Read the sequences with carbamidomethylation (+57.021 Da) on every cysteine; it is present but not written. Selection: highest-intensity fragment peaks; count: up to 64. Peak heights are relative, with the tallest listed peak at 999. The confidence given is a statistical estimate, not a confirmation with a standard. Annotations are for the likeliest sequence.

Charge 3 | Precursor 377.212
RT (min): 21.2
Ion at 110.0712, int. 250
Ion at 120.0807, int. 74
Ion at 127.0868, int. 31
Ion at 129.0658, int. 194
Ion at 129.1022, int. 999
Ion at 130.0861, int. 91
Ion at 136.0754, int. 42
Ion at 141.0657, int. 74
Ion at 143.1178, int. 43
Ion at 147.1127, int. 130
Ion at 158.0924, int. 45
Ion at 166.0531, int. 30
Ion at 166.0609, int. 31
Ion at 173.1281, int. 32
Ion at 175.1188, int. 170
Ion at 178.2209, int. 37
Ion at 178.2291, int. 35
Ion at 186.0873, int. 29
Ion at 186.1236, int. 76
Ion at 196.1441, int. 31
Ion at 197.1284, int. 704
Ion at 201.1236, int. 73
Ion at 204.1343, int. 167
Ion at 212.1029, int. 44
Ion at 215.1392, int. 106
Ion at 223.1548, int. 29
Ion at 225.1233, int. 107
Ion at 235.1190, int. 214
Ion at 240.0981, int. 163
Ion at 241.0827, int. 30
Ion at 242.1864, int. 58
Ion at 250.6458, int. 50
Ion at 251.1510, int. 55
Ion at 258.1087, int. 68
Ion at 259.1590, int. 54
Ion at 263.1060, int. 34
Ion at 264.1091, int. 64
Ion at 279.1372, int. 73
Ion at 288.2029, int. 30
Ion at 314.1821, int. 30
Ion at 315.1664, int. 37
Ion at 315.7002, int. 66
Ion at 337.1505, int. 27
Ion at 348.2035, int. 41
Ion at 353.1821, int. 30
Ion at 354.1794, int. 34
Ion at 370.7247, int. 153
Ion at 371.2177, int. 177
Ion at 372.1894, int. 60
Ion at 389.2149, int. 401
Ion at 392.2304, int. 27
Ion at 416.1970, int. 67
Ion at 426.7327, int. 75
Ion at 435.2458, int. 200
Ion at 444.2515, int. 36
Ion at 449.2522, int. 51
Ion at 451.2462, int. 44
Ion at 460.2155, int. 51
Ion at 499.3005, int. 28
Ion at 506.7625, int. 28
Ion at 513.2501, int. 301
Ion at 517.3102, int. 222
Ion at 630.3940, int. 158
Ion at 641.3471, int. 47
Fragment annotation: 147.1127: y1, 389.2149: y3, 517.3102: y4, 259.1590: y4 2+, 444.2515: y7 2+, 129.1022: y1-H2O, 130.0861: y1-NH3, 372.1894: y3-NH3, 499.3005: y4-H2O, 250.6458: y4-NH3 2+, 315.1664: y5-NH3 2+, 225.1233: b2-H2O, 215.1392: a2
Sequence: EIIQEKQNK
Posterior probability: 98%
Matched intensity: 33%; Backbone bonds with an ion: 4 of 8; Protein: Vitamin K-dependent protein S (PROS1, P07225); Precursor neutral mass: 1128.614 Da; Residues whose order the peaks leave open: E1-I2, I3-E5, Q7-N8

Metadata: In terms of species, the sample is from Homo sapiens. Proteolysis was carried out with trypsin. MS instrument: Orbitrap Fusion Lumos | fragmentation: HCD.